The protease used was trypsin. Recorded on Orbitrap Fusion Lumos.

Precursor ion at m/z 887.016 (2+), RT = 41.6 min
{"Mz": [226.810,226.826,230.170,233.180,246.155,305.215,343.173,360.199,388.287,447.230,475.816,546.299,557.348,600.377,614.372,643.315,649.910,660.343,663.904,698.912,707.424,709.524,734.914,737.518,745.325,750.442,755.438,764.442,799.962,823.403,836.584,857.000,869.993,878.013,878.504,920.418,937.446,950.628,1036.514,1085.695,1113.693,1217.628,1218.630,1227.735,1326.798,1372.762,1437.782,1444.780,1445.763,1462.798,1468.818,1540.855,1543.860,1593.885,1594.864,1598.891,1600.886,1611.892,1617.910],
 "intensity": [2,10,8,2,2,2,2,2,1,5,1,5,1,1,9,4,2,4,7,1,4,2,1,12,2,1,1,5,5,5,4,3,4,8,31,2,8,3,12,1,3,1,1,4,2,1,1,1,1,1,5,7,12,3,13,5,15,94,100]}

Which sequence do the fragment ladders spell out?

The precursor appears at m/z 887.016 with charge 2+; its neutral mass is 1772.017 Da.

y series, read from the C-terminus, starting from water plus a proton (19.018):
y2 246.155: +227.137 = a gap that fits A + R, or L/I + N, or Q + V (order open)
y3 360.199: +114.044 = N
y4 447.230: +87.031 = S
y5 546.299: +99.069 = V
y6 660.343: +114.044 = N
y7 823.403: +163.060 = Y
y8 937.446: +114.043 = N
y9 1036.514: +99.068 = V
MH+ minus the last y ion: 736.51 = K(+304.21) with the terminal +304.21

Starting from a proton (1.007), the b series reads from the N-terminus:
b1 737.518: +736.511 = K(+304.21) with the terminal +304.21
b2 836.584: +99.066 = V
b3 950.628: +114.044 = N
b4 1113.693: +163.065 = Y
b5 1227.735: +114.042 = N
b6 1326.798: +99.063 = V

From these steps alone: [+304.2071]-K[+304.2071]VNYNVSN[gap 227.137].

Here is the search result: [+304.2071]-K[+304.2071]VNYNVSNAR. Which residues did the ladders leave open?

227.137 Da is AR, whose residues add up to 227.138.
Total: 1772.019 Da calculated, 1772.017 Da from the precursor.

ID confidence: confident
Annotation:
y2+: 246.155
tag ion: 305.215
y3-NH3+: 343.173
y3+: 360.199
y4+: 447.230
y5+: 546.299
b5++: 614.372
y6-NH3+: 643.315
y6+: 660.343
b6++: 663.904
b7-NH3++: 698.912
b7++: 707.424
a1+: 709.524
b1+: 737.518
b8-H2O++: 755.438
b8++: 764.442
b9++: 799.962
y7+: 823.403
b2+: 836.584
precursor-H2O++: 878.013
precursor-NH3++: 878.504
y8-NH3+: 920.418
y8+: 937.446
b3+: 950.628
y9+: 1036.514
a4+: 1085.695
b4+: 1113.693
b5+: 1227.735
b6+: 1326.798